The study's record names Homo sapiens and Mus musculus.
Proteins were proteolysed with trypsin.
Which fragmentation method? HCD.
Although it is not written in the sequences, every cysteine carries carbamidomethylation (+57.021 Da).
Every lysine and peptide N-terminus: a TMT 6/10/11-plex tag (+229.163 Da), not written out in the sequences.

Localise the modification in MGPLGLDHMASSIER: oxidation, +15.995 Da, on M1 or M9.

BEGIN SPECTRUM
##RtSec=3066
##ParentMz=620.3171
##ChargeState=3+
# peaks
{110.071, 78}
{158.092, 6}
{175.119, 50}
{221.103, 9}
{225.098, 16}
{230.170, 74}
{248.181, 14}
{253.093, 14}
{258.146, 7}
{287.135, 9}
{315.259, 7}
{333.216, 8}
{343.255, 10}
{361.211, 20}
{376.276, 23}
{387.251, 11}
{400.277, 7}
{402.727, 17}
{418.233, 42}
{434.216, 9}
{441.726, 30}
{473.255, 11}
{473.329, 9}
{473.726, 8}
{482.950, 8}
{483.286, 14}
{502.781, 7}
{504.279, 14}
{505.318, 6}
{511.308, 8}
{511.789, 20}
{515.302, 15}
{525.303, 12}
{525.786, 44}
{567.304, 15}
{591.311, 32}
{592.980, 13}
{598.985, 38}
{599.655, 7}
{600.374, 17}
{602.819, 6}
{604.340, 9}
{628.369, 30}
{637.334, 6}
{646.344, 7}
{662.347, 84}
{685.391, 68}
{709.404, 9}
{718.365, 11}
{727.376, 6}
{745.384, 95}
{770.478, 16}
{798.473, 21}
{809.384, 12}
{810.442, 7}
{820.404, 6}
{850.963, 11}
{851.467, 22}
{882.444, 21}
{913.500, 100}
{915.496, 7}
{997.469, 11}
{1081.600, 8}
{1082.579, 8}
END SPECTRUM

The modification sits at M9, so the peptide is MGPLGLDHM(+15.99)ASSIER. b8 2+ at 525.786, b5 at 685.391 and b7 at 913.500 can be matched with the modification on M9, but not with it on M1.

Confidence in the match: confident
What each peak is: b7 (913.500), y7-CH4SO (745.384), y6 (662.347), imm(H) (110.071), whole tag (230.170), b5 (685.391), y1 (175.119), b8 2+ (525.786), b2 (418.233), p-CH4SO 3+ (598.985), y5 (591.311), y8-CH4SO 2+ (441.726), b4 (628.369), b6 (798.473), y8-CH4SO (882.444), b1 (361.211), a4 (600.374), a6 (770.478), internal DH-CO (225.098), internal DH (253.093), y4 (504.279), y7 (809.384), y9-CH4SO (997.469), y2-NH3 (287.135), y8 2+ (473.726), a1 (333.216), y1-NH3 (158.092)